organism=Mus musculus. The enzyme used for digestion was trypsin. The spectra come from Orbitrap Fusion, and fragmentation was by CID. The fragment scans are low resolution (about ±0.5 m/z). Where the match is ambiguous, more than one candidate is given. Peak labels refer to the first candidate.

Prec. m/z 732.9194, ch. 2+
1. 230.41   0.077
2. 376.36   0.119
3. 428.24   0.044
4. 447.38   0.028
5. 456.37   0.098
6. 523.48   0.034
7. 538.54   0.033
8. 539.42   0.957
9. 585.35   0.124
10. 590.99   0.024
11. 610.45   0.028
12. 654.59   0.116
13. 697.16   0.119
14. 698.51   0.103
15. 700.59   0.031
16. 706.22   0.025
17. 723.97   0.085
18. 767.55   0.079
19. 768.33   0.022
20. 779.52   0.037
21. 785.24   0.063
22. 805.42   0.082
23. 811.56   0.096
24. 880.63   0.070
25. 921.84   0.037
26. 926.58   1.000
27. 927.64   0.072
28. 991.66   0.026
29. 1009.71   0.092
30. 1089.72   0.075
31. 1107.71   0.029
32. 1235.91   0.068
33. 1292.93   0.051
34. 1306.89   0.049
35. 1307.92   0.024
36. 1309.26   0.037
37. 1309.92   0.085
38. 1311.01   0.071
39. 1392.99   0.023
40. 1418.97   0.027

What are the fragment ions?
* 376.36 = y1 +K[TMT6plex]
* 539.42 = y2 +Y
* 654.59 = y3 +D
* 767.55 = y4 +I
* 880.63 = y5 +L
* 1009.71 = y6 +E
* 456.37 = b2 +[TMT6plex]-PE
* 585.35 = b3 +E
* 698.51 = b4 +L
* 811.56 = b5 +I
* 926.58 = b6 +D
* 1089.72 = b7 +Y
* 991.66 = y6-H2O
* 428.24 = a2
* 723.97 = precursor-H2O++
* 927.64 = b6 isotope

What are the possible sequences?
1) [TMT6plex]-PEELIDYK[TMT6plex] [0.99]

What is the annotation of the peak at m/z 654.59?
Ion: y3. m/z: 654.59. Corresponds to the last 3 residues (DYK), charge 1+.

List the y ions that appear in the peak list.
y1, y2, y3, y4, y5 and y6.

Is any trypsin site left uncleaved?
No missed cleavages.

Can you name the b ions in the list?
b2, b3, b4, b5, b6 and b7.